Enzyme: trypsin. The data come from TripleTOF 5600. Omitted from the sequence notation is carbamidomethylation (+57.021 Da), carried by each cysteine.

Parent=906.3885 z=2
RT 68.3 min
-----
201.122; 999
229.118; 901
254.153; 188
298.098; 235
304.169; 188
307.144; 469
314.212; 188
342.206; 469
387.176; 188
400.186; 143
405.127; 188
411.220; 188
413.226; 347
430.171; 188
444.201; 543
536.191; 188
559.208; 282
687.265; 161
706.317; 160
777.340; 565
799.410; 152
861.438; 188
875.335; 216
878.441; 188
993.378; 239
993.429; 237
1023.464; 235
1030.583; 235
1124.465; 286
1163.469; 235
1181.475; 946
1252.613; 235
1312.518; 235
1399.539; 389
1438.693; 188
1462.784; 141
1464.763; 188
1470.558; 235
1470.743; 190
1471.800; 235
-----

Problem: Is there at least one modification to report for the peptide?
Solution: No, none to report.

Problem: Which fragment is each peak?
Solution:
mz,ion
201.122,a2
229.118,b2
298.098,internal HC
307.144,y2
314.212,a3
342.206,b3
444.201,y3
777.340,y6
875.335,y7-NH3
993.429,y8
1124.465,y9
1163.469,y10-H2O
1181.475,y10
1312.518,y11
1399.539,y12
1470.558,y13

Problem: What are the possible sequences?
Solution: DLLASMGMTDAFDHCK, probability 99%

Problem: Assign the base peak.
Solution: m/z: 201.122 | Ion: a2 | Description: the first 2 residues (DL), charge 1+, minus CO

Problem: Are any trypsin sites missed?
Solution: Zero.

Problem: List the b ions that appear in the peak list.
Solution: b2 and b3.

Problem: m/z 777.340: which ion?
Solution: The ion y6 accounts for m/z 777.340: the last 6 residues (AFDHCK), charge 1+.